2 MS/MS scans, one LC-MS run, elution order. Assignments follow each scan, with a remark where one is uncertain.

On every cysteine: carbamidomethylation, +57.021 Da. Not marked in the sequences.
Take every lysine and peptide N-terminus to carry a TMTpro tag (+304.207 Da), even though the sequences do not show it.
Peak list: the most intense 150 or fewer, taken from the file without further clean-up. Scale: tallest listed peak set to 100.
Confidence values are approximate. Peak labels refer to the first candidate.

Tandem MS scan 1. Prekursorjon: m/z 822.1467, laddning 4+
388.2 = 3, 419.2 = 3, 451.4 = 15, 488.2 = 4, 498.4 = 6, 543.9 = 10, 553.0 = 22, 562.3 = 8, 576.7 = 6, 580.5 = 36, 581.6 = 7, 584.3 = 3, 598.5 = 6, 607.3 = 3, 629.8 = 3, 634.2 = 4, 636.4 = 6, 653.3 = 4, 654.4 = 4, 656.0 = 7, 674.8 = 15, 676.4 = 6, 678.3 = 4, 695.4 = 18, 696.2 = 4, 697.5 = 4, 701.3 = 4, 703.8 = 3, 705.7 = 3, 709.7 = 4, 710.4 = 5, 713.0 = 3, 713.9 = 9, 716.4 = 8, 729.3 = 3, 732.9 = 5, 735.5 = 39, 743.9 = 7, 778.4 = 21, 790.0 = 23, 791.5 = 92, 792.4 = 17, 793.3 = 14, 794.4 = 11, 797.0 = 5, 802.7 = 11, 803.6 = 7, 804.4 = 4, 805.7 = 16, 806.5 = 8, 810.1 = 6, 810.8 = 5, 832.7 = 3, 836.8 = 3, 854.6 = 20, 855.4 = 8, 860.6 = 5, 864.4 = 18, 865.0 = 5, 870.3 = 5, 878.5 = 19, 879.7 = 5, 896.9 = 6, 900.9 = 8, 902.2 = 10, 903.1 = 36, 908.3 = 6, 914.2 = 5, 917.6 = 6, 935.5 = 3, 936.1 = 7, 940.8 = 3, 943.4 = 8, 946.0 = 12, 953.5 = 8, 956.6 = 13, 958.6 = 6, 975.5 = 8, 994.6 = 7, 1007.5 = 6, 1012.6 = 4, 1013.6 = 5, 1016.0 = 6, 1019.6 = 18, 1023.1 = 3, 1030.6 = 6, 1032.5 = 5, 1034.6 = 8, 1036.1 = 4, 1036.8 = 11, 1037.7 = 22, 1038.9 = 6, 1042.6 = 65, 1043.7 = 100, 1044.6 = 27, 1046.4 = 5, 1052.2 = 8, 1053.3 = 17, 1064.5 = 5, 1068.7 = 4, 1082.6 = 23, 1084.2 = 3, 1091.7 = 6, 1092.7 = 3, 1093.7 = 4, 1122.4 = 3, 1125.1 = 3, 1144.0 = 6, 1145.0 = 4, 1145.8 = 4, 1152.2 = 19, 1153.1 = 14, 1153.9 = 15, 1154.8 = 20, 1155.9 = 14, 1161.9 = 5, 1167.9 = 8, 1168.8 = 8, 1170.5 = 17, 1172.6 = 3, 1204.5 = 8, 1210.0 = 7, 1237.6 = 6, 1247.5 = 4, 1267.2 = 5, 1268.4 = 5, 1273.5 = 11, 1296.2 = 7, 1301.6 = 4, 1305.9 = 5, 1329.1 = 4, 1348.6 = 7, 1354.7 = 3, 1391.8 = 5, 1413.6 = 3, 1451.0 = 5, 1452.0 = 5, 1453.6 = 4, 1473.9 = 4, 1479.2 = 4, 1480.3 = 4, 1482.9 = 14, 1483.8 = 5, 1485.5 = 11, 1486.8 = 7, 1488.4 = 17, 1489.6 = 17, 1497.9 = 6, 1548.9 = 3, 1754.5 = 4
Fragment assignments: 451.4 y1+ | 580.5 y2+ | 695.4 y3+ | 953.5 y5+ | 1082.6 y6+ | 1348.6 y8+ | 674.8 y8++ | 790.0 y10++ | 956.6 y20+++ | 419.2 b1+ | 676.4 b4+ | 791.5 b5+ | 878.5 b6+ | 975.5 b7+ | 797.0 b10++ | 854.6 b11++ | 1296.2 b18++ | 935.5 y5-H2O+ | 1064.5 y6-H2O+ | 958.6 b7-NH3+ | 581.6 y2+ 13C | 696.2 y3+ 13C | 792.4 b5+ 13C | 879.7 b6+ 13C
Interpretation: NGSLDSPGKQDTEEDEEEDEK plus a sodium ion in place of a proton (+21.982 Da), site not determined
Est. probability: 90%
Alternatives: none
Protein: Nuclear migration protein nudC (NUDC, Q9Y266) | Measured neutral mass: 3284.558 Da

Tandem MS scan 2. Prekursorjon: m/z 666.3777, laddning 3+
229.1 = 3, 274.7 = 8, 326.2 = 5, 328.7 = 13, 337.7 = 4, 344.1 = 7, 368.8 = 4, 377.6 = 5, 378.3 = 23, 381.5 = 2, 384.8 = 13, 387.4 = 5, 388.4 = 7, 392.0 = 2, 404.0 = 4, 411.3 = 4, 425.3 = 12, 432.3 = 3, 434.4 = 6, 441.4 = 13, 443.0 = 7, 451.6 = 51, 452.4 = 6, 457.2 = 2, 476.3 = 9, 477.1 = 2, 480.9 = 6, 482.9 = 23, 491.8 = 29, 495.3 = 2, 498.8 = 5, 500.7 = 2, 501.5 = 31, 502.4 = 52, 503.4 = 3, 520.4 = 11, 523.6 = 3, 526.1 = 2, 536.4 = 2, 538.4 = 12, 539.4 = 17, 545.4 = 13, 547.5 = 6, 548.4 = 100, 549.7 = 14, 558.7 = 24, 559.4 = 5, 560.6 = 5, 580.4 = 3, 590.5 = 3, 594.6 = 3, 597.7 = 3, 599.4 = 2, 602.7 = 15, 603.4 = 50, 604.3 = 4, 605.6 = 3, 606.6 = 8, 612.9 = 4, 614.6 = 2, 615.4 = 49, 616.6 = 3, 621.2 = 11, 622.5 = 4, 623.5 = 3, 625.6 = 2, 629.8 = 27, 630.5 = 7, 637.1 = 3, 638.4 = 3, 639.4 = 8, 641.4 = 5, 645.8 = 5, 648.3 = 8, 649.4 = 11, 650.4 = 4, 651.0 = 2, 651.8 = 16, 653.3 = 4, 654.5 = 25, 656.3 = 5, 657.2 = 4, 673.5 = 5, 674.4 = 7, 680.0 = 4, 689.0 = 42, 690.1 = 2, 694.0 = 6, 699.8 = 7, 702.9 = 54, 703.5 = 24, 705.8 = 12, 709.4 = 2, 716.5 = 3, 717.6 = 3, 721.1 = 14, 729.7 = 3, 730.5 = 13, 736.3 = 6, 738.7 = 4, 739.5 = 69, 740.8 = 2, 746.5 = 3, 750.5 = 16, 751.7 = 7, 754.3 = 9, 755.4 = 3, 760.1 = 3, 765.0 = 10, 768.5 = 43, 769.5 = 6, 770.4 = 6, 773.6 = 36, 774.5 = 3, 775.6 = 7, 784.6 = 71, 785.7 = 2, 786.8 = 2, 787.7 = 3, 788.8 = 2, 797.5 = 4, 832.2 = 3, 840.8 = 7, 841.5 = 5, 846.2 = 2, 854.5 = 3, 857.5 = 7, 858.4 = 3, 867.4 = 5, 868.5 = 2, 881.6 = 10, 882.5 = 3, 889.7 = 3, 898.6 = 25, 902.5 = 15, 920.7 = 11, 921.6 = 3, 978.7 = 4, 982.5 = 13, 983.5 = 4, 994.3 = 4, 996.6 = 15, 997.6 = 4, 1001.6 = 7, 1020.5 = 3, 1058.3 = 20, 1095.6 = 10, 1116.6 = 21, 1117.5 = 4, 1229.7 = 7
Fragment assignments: none made
Interpretation: not identified
Measured neutral mass: 1996.111 Da

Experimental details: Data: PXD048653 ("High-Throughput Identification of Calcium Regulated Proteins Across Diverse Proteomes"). The biological material was derived from Homo sapiens. Conditions of this sample: strain: HEK293T; material: cell lysate, soluble fraction after heating; treatment: thermal gradient 42-62 °C (PISA); fraction: 3. The digest was prepared with trypsin. Fragmentation by CID; spectra measured on Orbitrap Eclipse. Low-resolution MS/MS; allow 0.5 m/z on fragment masses.